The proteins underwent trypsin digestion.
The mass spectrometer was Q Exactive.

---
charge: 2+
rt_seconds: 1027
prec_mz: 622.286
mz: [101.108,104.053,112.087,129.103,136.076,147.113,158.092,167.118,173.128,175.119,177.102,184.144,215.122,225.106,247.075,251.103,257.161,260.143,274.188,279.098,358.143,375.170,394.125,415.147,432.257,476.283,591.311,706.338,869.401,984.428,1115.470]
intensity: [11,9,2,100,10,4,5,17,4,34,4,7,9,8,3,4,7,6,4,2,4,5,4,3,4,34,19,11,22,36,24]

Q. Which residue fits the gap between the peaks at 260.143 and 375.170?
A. The peaks are 115.027 apart, matching aspartate (D) with residue mass 115.027.

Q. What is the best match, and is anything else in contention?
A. KMDYDDTTVR (prob. 0.99)

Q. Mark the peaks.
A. [(101.108, "a_1"), (104.053, "M immonium"), (112.087, "R-NH3 immonium"), (136.076, "Y immonium"), (158.092, "y_1-NH3"), (175.119, "y_1"), (247.075, "MD internal"), (251.103, "DY-CO internal"), (257.161, "y_2-NH3"), (260.143, "b_2"), (274.188, "y_2"), (279.098, "DY internal"), (358.143, "b_3-NH3"), (375.170, "b_3"), (394.125, "DYD internal"), (476.283, "y_4"), (591.311, "y_5"), (706.338, "y_6"), (869.401, "y_7"), (984.428, "y_8"), (1115.470, "y_9")]